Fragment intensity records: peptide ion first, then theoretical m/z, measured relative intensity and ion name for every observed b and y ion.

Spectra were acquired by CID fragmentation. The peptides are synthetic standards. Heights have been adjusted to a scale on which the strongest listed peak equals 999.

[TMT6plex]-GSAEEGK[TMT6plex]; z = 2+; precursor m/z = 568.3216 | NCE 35
287.192	140	b1
346.195	130	y4^2
374.224	250	b2
376.276	220	y1
433.297	999	y2
445.261	240	b3
562.340	340	y3
574.303	280	b4
691.382	280	y4
703.346	739	b5
760.367	140	b6
762.419	280	y5
849.452	220	y6

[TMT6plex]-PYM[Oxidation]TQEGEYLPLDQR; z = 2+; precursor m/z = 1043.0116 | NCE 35
303.178	604	y2
418.204	49	y3
490.286	173	b2
545.780	25	y9^2
610.301	25	y10^2
628.341	715	y5
637.322	62	b3
674.331	62	y11^2
724.854	25	y12^2
738.369	37	b4
741.425	222	y6
798.372	25	y13^2
866.428	111	b5
904.489	395	y7
995.471	271	b6
1033.531	25	y8
1052.492	37	b7
1090.553	567	y9
1181.535	321	b8
1219.595	123	y10
1344.598	271	b9
1347.654	99	y11
1448.702	197	y12
1457.682	691	b10
1554.735	12	b11
1595.737	37	y13
1667.819	37	b12
1758.800	12	y14
1782.846	999	b13
1910.904	49	b14

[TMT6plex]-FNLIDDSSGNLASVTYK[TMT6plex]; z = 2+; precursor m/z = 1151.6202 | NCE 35
376.276	130	y1
377.239	70	b1
491.282	200	b2
539.339	190	y2
604.366	250	b3
640.387	420	y3
717.450	310	b4
739.455	100	y4
826.487	250	y5
832.477	859	b5
897.524	260	y6
947.504	999	b6
1010.608	140	y7
1034.536	90	b7
1121.568	80	b8
1124.651	60	y8
1178.589	30	b9
1181.673	140	y9
1268.705	100	y10
1292.632	160	b10
1355.737	779	y11
1405.716	180	b11
1470.764	509	y12
1476.753	200	b12
1563.785	60	b13
1585.791	240	y13
1662.854	70	b14
1698.875	80	y14
1763.901	70	b15
1811.959	20	y15
1926.002	50	y16
1926.965	60	b16

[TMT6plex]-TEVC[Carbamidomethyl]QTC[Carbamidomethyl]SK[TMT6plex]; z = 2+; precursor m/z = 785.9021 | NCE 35
331.218	150	b1
376.276	190	y1
460.260	799	b2
463.308	250	y2
559.329	360	b3
620.797	20	y8^2
623.338	330	y3
719.360	220	b4
724.386	420	y4
847.418	220	b5
852.445	200	y5
948.466	130	b6
1012.475	999	y6
1108.496	170	b7
1111.544	440	y7
1195.528	80	b8
1240.586	320	y8

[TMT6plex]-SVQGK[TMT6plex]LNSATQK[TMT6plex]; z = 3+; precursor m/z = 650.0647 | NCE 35
303.195	31	y3^2
317.202	375	b1
376.276	500	y1
416.271	343	b2
439.251	375	y6^2
479.808	905	b5^2
495.793	31	y7^2
504.334	375	y2
536.350	500	b6^2
544.329	437	b3
593.371	999	b7^2
601.351	94	b4
605.382	843	y3
636.887	531	b8^2
672.406	937	b9^2
674.422	156	y8^2
676.419	468	y4
702.932	531	y9^2
722.930	656	b10^2
763.451	624	y5
766.962	968	y10^2
786.959	718	b11^2
816.496	905	y11^2
877.494	624	y6
958.609	62	b5
990.578	281	y7
1071.693	62	b6
1185.736	62	b7
1343.805	62	b9

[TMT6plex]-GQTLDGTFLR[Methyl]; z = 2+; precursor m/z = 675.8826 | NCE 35
287.192	30	b1
302.219	10	y2
415.250	60	b2
516.298	90	b3
607.356	999	y5
629.382	100	b4
722.383	70	y6
744.409	929	b5
801.430	40	b6
835.467	40	y7
902.478	90	b7
936.515	70	y8
1049.547	160	b8
1064.573	30	y9
1162.631	210	b9